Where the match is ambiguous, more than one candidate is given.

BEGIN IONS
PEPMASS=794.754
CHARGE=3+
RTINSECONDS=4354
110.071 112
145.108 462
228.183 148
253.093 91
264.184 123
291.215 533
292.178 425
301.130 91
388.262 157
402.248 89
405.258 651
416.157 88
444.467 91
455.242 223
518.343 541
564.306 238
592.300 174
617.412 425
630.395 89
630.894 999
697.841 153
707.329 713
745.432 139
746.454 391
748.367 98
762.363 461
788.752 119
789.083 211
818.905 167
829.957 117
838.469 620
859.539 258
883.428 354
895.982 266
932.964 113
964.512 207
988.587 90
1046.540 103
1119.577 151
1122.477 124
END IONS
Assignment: [iTRAQ4plex]-FYHDWNDK[iTRAQ4plex]EIEVLNK[iTRAQ4plex]
Certainty: confident, 99%
Close rivals: none in contention
Modified residues: an iTRAQ 4-plex tag on the N-terminus, an iTRAQ 4-plex tag on K8 and an iTRAQ 4-plex tag on K15
Elemental formula: C102[13C]9H164N25[15N]3O30
Explained intensity: 92%
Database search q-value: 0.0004
Taxon: Homo sapiens
Observed mass: 2381.240 Da
Order taken from the database: N6-D7
Annotated peaks:
110.071	imm. H
145.108	whole tag
253.093	internal HD
264.184	a1+
291.215	y1+
292.178	b1+
301.130	internal YH
402.248	internal K[iTRAQ4plex]E
405.258	y2+
416.157	internal YHD
455.242	b2+
518.343	y3+
564.306	a3+
592.300	b3+
617.412	y4+
630.894	y8++
697.841	b8++
707.329	b4+
745.432	y10++
746.454	y5+
762.363	b9++
788.752	prec-H2O+++
789.083	prec-NH3+++
818.905	b10++
829.957	y11-NH3++
838.469	y11++
859.539	y6+
883.428	b11++
895.982	y12++
932.964	b12++
964.512	y13++
988.587	y7+
1122.477	b7+

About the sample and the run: The material is from Homo sapiens. Quantitative proteomics comparing a metastatic clone of the colorectal cancer cell line HCT116 with its non-metastatic parent clone. Samples were iTRAQ 4-plex labelled (metastatic: 116/117. Experimental condition: strain: HCT116; material: cells; health: colorectal cancer; itraq mix: metastatic clone (116, 117) vs non-metastatic parent clone (114, 115). Enzyme: trypsin. The spectra were recorded on LTQ Orbitrap Velos.